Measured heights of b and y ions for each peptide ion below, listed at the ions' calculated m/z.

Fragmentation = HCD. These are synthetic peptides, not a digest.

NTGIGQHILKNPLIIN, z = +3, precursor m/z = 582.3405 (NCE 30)
m/z: 133.061 | I: 100 [y1]
m/z: 216.098 | I: 71 [b2]
m/z: 246.145 | I: 61 [y2]
m/z: 273.119 | I: 18 [b3]
m/z: 386.203 | I: 8 [b4]
m/z: 569.366 | I: 9 [y5]
m/z: 588.828 | I: 9 [b11²⁺]
m/z: 637.354 | I: 17 [b12²⁺]
m/z: 693.896 | I: 38 [b13²⁺]
m/z: 708.342 | I: 6 [b7]
m/z: 736.951 | I: 18 [y13²⁺]
m/z: 750.438 | I: 34 [b14²⁺]
m/z: 765.462 | I: 29 [y14²⁺]
m/z: 806.980 | I: 6 [b15²⁺]
m/z: 815.986 | I: 5 [y15²⁺]
m/z: 821.426 | I: 10 [b8]
m/z: 924.588 | I: 6 [y8]
m/z: 934.510 | I: 11 [b9]
m/z: 1062.605 | I: 6 [b10]
m/z: 1176.648 | I: 6 [b11]

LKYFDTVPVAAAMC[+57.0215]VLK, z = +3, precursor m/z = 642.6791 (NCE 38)
m/z: 147.113 | I: 28 [y1]
m/z: 242.186 | I: 20 [b2]
m/z: 260.197 | I: 26 [y2]
m/z: 359.265 | I: 16 [y3]
m/z: 405.250 | I: 11 [b3]
m/z: 519.296 | I: 38 [y4]
m/z: 530.288 | I: 14 [y10²⁺]
m/z: 650.336 | I: 41 [y5]
m/z: 667.345 | I: 13 [b5]
m/z: 721.374 | I: 52 [y6]
m/z: 768.393 | I: 20 [b6]
m/z: 792.411 | I: 50 [y7]
m/z: 863.448 | I: 100 [y8]
m/z: 867.461 | I: 40 [b7]
m/z: 962.516 | I: 24 [y9]
m/z: 1059.569 | I: 24 [y10]

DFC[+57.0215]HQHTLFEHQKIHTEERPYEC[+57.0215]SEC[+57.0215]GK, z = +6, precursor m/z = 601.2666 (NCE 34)
m/z: 147.113 | I: 54 [y1]
m/z: 204.134 | I: 63 [y2]
m/z: 263.103 | I: 24 [b2]
m/z: 364.165 | I: 100 [y3]
m/z: 396.175 | I: 6 [b9³⁺]
m/z: 413.158 | I: 19 [b6²⁺]
m/z: 423.133 | I: 10 [b3]
m/z: 463.682 | I: 32 [b7²⁺]
m/z: 484.875 | I: 7 [b11³⁺]
m/z: 493.208 | I: 24 [y4]
m/z: 520.224 | I: 8 [b8²⁺]
m/z: 548.892 | I: 8 [y13³⁺]
m/z: 560.192 | I: 8 [b4]
m/z: 570.260 | I: 21 [b13³⁺]
m/z: 580.240 | I: 65 [y5]
m/z: 594.579 | I: 30 [y14³⁺]
m/z: 643.269 | I: 19 [y10²⁺]
m/z: 658.280 | I: 19 [b10²⁺]
m/z: 707.790 | I: 51 [y11²⁺]
m/z: 717.658 | I: 12 [y17³⁺]
m/z: 730.338 | I: 13 [b17³⁺]
m/z: 740.270 | I: 29 [y6]
m/z: 763.344 | I: 43 [y18³⁺]
m/z: 772.311 | I: 37 [y12²⁺]
m/z: 806.358 | I: 24 [y19³⁺]
m/z: 822.835 | I: 82 [y13²⁺]
m/z: 855.381 | I: 32 [y20³⁺]
m/z: 891.365 | I: 48 [y14²⁺]
m/z: 947.907 | I: 23 [y15²⁺]
m/z: 1011.954 | I: 15 [y16²⁺]

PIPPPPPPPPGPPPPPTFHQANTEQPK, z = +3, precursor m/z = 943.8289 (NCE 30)
m/z: 211.144 | I: 18 [b2]
m/z: 244.166 | I: 61 [y2]
m/z: 526.760 | I: 18 [y9²⁺]
m/z: 747.870 | I: 36 [y13²⁺]
m/z: 787.394 | I: 36 [y7]
m/z: 796.397 | I: 63 [y14²⁺]
m/z: 844.923 | I: 86 [y15²⁺]
m/z: 893.450 | I: 100 [y16²⁺]
m/z: 915.453 | I: 37 [y8]
m/z: 970.487 | I: 19 [y18²⁺]
m/z: 1019.013 | I: 66 [y19²⁺]
m/z: 1067.539 | I: 48 [y20²⁺]
m/z: 1116.066 | I: 100 [y21²⁺]
m/z: 1164.592 | I: 52 [y22²⁺]
m/z: 1165.110 | I: 68 [b23²⁺]
m/z: 1213.119 | I: 18 [y23²⁺]
m/z: 1397.681 | I: 17 [y12]
m/z: 1494.734 | I: 59 [y13]
m/z: 1591.786 | I: 47 [y14]

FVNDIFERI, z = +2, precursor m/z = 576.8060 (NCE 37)
m/z: 132.102 | I: 1 [y1]
m/z: 247.144 | I: 18 [b2]
m/z: 288.203 | I: 12 [y2]
m/z: 361.187 | I: 3 [b3]
m/z: 417.246 | I: 8 [y3]
m/z: 476.214 | I: 3 [b4]
m/z: 564.314 | I: 49 [y4]
m/z: 677.398 | I: 44 [y5]
m/z: 792.425 | I: 23 [y6]
m/z: 906.468 | I: 100 [y7]
m/z: 1005.536 | I: 11 [y8]

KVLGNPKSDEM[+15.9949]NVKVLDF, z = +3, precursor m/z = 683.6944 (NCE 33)
m/z: 166.086 | I: 100 [y1]
m/z: 228.171 | I: 34 [b2]
m/z: 281.113 | I: 75 [y2]
m/z: 341.255 | I: 27 [b3]
m/z: 394.197 | I: 11 [y3]
m/z: 470.267 | I: 16 [b9²⁺]
m/z: 512.319 | I: 11 [b5]
m/z: 621.361 | I: 29 [y5]
m/z: 665.327 | I: 32 [b12²⁺]
m/z: 714.861 | I: 50 [b13²⁺]
m/z: 769.382 | I: 26 [y13²⁺]
m/z: 778.909 | I: 18 [b14²⁺]
m/z: 828.443 | I: 23 [b15²⁺]
m/z: 834.472 | I: 13 [y7]
m/z: 911.456 | I: 34 [y16²⁺]
m/z: 942.498 | I: 22 [b17²⁺]
m/z: 1068.568 | I: 14 [b10]

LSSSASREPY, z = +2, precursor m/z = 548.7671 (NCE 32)
m/z: 182.081 | I: 6 [y1]
m/z: 201.123 | I: 24 [b2]
m/z: 279.134 | I: 27 [y2]
m/z: 361.677 | I: 3 [y6²⁺]
m/z: 405.193 | I: 2 [y7²⁺]
m/z: 448.709 | I: 1 [y8²⁺]
m/z: 564.278 | I: 7 [y4]
m/z: 651.310 | I: 41 [y5]
m/z: 689.358 | I: 4 [b7]
m/z: 722.347 | I: 39 [y6]
m/z: 809.379 | I: 44 [y7]
m/z: 818.400 | I: 15 [b8]
m/z: 896.411 | I: 100 [y8]
m/z: 983.443 | I: 64 [y9]

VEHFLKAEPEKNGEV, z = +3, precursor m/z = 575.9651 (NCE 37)
m/z: 118.086 | I: 43 [y1]
m/z: 229.118 | I: 50 [b2]
m/z: 366.177 | I: 96 [b3]
m/z: 386.695 | I: 45 [y7²⁺]
m/z: 413.235 | I: 9 [b7²⁺]
m/z: 418.193 | I: 3 [y4]
m/z: 477.756 | I: 11 [b8²⁺]
m/z: 513.246 | I: 51 [b4]
m/z: 546.288 | I: 37 [y5]
m/z: 550.783 | I: 11 [y10²⁺]
m/z: 590.803 | I: 8 [b10²⁺]
m/z: 607.325 | I: 7 [y11²⁺]
m/z: 626.330 | I: 49 [b5]
m/z: 675.331 | I: 16 [y6]
m/z: 680.859 | I: 7 [y12²⁺]
m/z: 740.383 | I: 4 [b13²⁺]
m/z: 749.388 | I: 8 [y13²⁺]
m/z: 772.384 | I: 100 [y7]
m/z: 825.462 | I: 10 [b7]
m/z: 901.426 | I: 6 [y8]
m/z: 954.504 | I: 16 [b8]
m/z: 972.463 | I: 10 [y9]
m/z: 1100.558 | I: 9 [y10]
m/z: 1213.642 | I: 5 [y11]

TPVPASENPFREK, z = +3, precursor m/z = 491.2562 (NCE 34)
m/z: 147.113 | I: 3 [y1]
m/z: 199.108 | I: 24 [b2]
m/z: 276.155 | I: 1 [y2]
m/z: 298.176 | I: 13 [b3]
m/z: 338.692 | I: 14 [y5²⁺]
m/z: 395.229 | I: 1 [b4]
m/z: 395.714 | I: 3 [y6²⁺]
m/z: 432.257 | I: 4 [y3]
m/z: 460.235 | I: 1 [y7²⁺]
m/z: 466.266 | I: 2 [b5]
m/z: 503.751 | I: 8 [y8²⁺]
m/z: 539.270 | I: 8 [y9²⁺]
m/z: 553.298 | I: 2 [b6]
m/z: 587.796 | I: 100 [y10²⁺]
m/z: 637.330 | I: 9 [y11²⁺]
m/z: 663.328 | I: 1 [b12²⁺]
m/z: 676.378 | I: 32 [y5]
m/z: 682.341 | I: 2 [b7]
m/z: 685.857 | I: 1 [y12²⁺]
m/z: 790.421 | I: 10 [y6]
m/z: 796.384 | I: 1 [b8]
m/z: 919.463 | I: 3 [y7]
m/z: 1006.495 | I: 13 [y8]
m/z: 1077.532 | I: 8 [y9]
m/z: 1174.585 | I: 3 [y10]

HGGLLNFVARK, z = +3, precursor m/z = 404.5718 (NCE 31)
m/z: 147.113 | I: 3 [y1]
m/z: 195.088 | I: 12 [b2]
m/z: 237.163 | I: 3 [y4²⁺]
m/z: 239.642 | I: 2 [b5²⁺]
m/z: 252.109 | I: 20 [b3]
m/z: 296.664 | I: 2 [b6²⁺]
m/z: 303.214 | I: 4 [y2]
m/z: 310.698 | I: 6 [y5²⁺]
m/z: 365.193 | I: 100 [b4]
m/z: 367.719 | I: 2 [y6²⁺]
m/z: 374.251 | I: 69 [y3]
m/z: 473.319 | I: 57 [y4]
m/z: 478.277 | I: 42 [b5]
m/z: 592.320 | I: 43 [b6]
m/z: 620.388 | I: 33 [y5]
m/z: 734.431 | I: 17 [y6]
m/z: 739.389 | I: 8 [b7]
m/z: 847.515 | I: 1 [y7]

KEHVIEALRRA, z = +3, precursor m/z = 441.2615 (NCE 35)
m/z: 246.156 | I: 4 [y2]
m/z: 258.145 | I: 4 [b2]
m/z: 258.174 | I: 4 [y4²⁺]
m/z: 293.693 | I: 15 [y5²⁺]
m/z: 358.214 | I: 2 [y6²⁺]
m/z: 395.204 | I: 6 [b3]
m/z: 414.756 | I: 23 [y7²⁺]
m/z: 464.290 | I: 47 [y8²⁺]
m/z: 494.272 | I: 6 [b4]
m/z: 532.820 | I: 100 [y9²⁺]
m/z: 586.378 | I: 2 [y5]
m/z: 597.341 | I: 89 [y10²⁺]
m/z: 715.421 | I: 3 [y6]
m/z: 828.505 | I: 5 [y7]
m/z: 927.573 | I: 3 [y8]

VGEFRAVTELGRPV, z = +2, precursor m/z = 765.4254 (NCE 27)
m/z: 215.139 | I: 23 [y2]
m/z: 286.140 | I: 2 [b3]
m/z: 428.262 | I: 5 [y4]
m/z: 541.346 | I: 22 [y5]
m/z: 589.309 | I: 5 [b5]
m/z: 622.859 | I: 84 [y11²⁺]
m/z: 658.359 | I: 100 [b12²⁺]
m/z: 706.886 | I: 5 [b13²⁺]
m/z: 715.891 | I: 46 [y13²⁺]
m/z: 771.436 | I: 9 [y7]
m/z: 870.504 | I: 3 [y8]
m/z: 941.541 | I: 10 [y9]
m/z: 989.505 | I: 15 [b9]
m/z: 1159.611 | I: 3 [b11]

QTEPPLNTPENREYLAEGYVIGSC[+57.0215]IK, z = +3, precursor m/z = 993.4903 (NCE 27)
m/z: 147.113 | I: 8 [y1]
m/z: 230.114 | I: 19 [b2]
m/z: 359.156 | I: 8 [b3]
m/z: 507.260 | I: 7 [y4]
m/z: 564.281 | I: 13 [y5]
m/z: 677.365 | I: 12 [y6]
m/z: 776.433 | I: 10 [y7]
m/z: 936.470 | I: 8 [y16²⁺]
m/z: 996.518 | I: 15 [y9]
m/z: 1049.517 | I: 40 [y18²⁺]
m/z: 1100.041 | I: 21 [y19²⁺]
m/z: 1151.553 | I: 7 [b20²⁺]
m/z: 1157.063 | I: 8 [y20²⁺]
m/z: 1262.131 | I: 29 [y22²⁺]
m/z: 1310.657 | I: 100 [y23²⁺]
m/z: 1375.179 | I: 17 [y24²⁺]

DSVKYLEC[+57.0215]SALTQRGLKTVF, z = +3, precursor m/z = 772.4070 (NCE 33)
m/z: 166.086 | I: 100 [y1]
m/z: 203.066 | I: 48 [b2]
m/z: 265.155 | I: 37 [y2]
m/z: 302.135 | I: 13 [b3]
m/z: 430.230 | I: 12 [b4]
m/z: 494.297 | I: 22 [y4]
m/z: 593.293 | I: 61 [b5]
m/z: 706.377 | I: 21 [b6]
m/z: 740.901 | I: 35 [y13²⁺]
m/z: 805.422 | I: 37 [y14²⁺]
m/z: 835.420 | I: 36 [b7]
m/z: 861.964 | I: 38 [y15²⁺]
m/z: 943.496 | I: 45 [y16²⁺]
m/z: 975.509 | I: 25 [b17²⁺]
m/z: 1007.543 | I: 22 [y17²⁺]
m/z: 1049.610 | I: 46 [y9]
m/z: 1162.694 | I: 16 [y10]